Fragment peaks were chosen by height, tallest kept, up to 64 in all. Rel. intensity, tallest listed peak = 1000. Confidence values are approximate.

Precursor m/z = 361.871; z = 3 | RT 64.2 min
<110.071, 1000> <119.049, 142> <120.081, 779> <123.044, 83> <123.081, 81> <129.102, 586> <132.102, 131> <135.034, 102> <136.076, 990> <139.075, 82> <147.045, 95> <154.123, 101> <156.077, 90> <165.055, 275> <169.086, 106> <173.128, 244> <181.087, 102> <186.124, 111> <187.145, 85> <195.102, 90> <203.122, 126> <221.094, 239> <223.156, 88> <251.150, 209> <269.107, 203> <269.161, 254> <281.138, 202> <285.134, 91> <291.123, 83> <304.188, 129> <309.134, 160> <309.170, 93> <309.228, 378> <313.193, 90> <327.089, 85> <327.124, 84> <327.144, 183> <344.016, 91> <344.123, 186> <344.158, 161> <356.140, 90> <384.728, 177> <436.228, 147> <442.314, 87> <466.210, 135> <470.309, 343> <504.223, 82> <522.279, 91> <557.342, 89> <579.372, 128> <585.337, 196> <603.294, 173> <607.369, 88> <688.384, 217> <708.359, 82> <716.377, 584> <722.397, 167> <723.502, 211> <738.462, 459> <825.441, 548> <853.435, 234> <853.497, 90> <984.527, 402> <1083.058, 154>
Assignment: VMDTRVIHI (prob. 99%)
Mods: none
Molecular formula: C47H82N14O13S
Intensity explained: 21%
Cleavages seen: 6 of 8
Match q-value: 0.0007
Source protein: Cyclic AMP-dependent transcription factor ATF-6 beta (ATF6B, Q99941)
Organism: Homo sapiens
Measured neutral mass: 1082.591 Da
Residues whose order the peaks leave open: T4-R5, V6-I7
Explained peaks:
<110.071, 1000>[immonium H] <119.049, 142>[?] <120.081, 779>[?] <123.044, 83>[?] <123.081, 81>[?] <129.102, 586>[?] <132.102, 131>[y1] <135.034, 102>[?] <136.076, 990>[?] <139.075, 82>[?] <147.045, 95>[?] <154.123, 101>[?] <156.077, 90>[?] <165.055, 275>[?] <169.086, 106>[?] <173.128, 244>[?] <181.087, 102>[?] <186.124, 111>[?] <187.145, 85>[?] <195.102, 90>[?] <203.122, 126>[a2] <221.094, 239>[?] <223.156, 88>[?] <251.150, 209>[y2-H2O] <269.107, 203>[?] <269.161, 254>[y2] <281.138, 202>[?] <285.134, 91>[?] <291.123, 83>[?] <304.188, 129>[?] <309.134, 160>[?] <309.170, 93>[?] <309.228, 378>[?] <313.193, 90>[?] <327.089, 85>[?] <327.124, 84>[?] <327.144, 183>[?] <344.016, 91>[?] <344.123, 186>[?] <344.158, 161>[?] <356.140, 90>[?] <384.728, 177>[?] <436.228, 147>[?] <442.314, 87>[?] <466.210, 135>[?] <470.309, 343>[?] <504.223, 82>[?] <522.279, 91>[?] <557.342, 89>[?] <579.372, 128>[?] <585.337, 196>[?] <603.294, 173>[b5] <607.369, 88>[?] <688.384, 217>[?] <708.359, 82>[?] <716.377, 584>[?] <722.397, 167>[?] <723.502, 211>[?] <738.462, 459>[y6] <825.441, 548>[?] <853.435, 234>[?] <853.497, 90>[y7] <984.527, 402>[y8] <1083.058, 154>[?]

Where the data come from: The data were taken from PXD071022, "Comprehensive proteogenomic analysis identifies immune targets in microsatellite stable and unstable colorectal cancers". The sample under study is from Homo sapiens. The sample: material: primary tumor tissue (colon); clinical group: colorectal adenocarcinoma; extract: HLA class I peptides (W6/32 immunoprecipitation). The peptides were measured without protease digestion. Measured on Orbitrap Ascend.